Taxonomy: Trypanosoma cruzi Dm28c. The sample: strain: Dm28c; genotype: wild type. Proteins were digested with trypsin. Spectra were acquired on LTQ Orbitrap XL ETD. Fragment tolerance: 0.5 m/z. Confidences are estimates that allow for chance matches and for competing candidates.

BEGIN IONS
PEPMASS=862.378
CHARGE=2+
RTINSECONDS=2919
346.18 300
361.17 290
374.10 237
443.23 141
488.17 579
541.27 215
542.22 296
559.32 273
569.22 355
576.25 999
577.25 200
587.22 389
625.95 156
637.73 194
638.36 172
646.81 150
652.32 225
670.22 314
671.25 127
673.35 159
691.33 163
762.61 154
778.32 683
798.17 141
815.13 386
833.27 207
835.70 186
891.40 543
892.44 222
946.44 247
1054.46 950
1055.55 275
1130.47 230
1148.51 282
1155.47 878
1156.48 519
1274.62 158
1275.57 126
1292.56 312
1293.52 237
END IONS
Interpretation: (ac)-SAC(cam)AHTYLSDTWNR
Chance of being right: 99%
Alternative assignments: none found
Molecular formula: C73H106N22O25S; Calculated monoisotopic mass: 1722.7420 Da; Bonds covered: 10 of 13; Measured neutral mass: 1722.741 Da; Stretches of unproven order: T11-R14
Identified fragments: {"576.25": "y4", "691.33": "y5", "778.32": "y6", "891.40": "y7", "1054.46": "y8", "1155.47": "y9", "1292.56": "y10", "646.81": "y10++", "762.61": "y12++", "798.17": "y13++", "361.17": "b3", "569.22": "b5", "670.22": "b6", "833.27": "b7", "946.44": "b8", "1148.51": "b10", "559.32": "y4-NH3", "1274.62": "y10-H2O", "637.73": "y10-H2O++", "652.32": "b6-H2O", "1130.47": "b10-H2O", "541.27": "a5", "673.35": "y5-H2O or y11-H2O++", "577.25": "y4 13C", "671.25": "b6 13C", "892.44": "y7 13C", "1055.55": "y8 13C", "1156.48": "y9 13C", "1293.52": "y10 13C"}